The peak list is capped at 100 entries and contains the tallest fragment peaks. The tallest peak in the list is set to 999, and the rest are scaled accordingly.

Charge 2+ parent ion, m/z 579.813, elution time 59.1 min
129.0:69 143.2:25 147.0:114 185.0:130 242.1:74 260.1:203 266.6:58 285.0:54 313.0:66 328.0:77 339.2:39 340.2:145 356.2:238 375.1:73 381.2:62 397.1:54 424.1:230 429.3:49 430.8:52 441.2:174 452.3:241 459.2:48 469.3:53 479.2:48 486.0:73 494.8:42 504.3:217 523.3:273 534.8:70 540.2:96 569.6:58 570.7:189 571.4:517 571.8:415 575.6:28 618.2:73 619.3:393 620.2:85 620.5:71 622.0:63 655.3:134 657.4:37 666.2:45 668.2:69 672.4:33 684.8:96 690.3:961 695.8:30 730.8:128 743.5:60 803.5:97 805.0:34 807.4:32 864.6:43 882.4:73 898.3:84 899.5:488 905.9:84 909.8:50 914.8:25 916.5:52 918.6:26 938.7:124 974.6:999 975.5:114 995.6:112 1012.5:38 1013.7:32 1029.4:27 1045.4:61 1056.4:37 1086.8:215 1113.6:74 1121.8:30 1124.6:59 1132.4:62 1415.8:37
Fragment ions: y1 +K (147.0), y2 +I (260.1), y3 +D (375.1), y4 +E (504.3), y5 +D (619.3), y6 +A (690.3), y7 +L (803.5), y8(2+) +N (459.2), y9 +G (974.6), y10 +A (1045.4), b2 +IA (185.0), b4 +GN (356.2), b5 +L (469.3), b6 +A (540.2), b7 +D (655.3), b9 +ED (899.5), b10 +I (1012.5), y1-H2O (129.0), y6-H2O (672.4), b4-NH3 (339.2), b5-NH3 (452.3), b9-NH3 (882.4), b10-NH3 (995.6), b6-NH3 or y10(2+) (523.3), precursor-H2O(2+) (570.7), y5 iso1 (620.2), y9 iso1 (975.5)
Candidate: IAGNLADEDIK
Confidence in the match: 99%
Other candidates: -
Calculated mass: 1157.5928 Da | Matched intensity: 57% | Bonds covered: 10 of 10 | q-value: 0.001 | Species: Desulfonema magnum

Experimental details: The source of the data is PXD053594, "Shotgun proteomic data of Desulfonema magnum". Sample origin: Desulfonema magnum str. Montpellier. Conditions of this sample: material: cells; medium: propionate; extract: whole-cell lysate, in-solution tryptic digest (shotgun). Proteins were cut into peptides with trypsin. Instrument of acquisition: Bruker Daltonics amaZon series. Fragment tolerance: 0.5 m/z.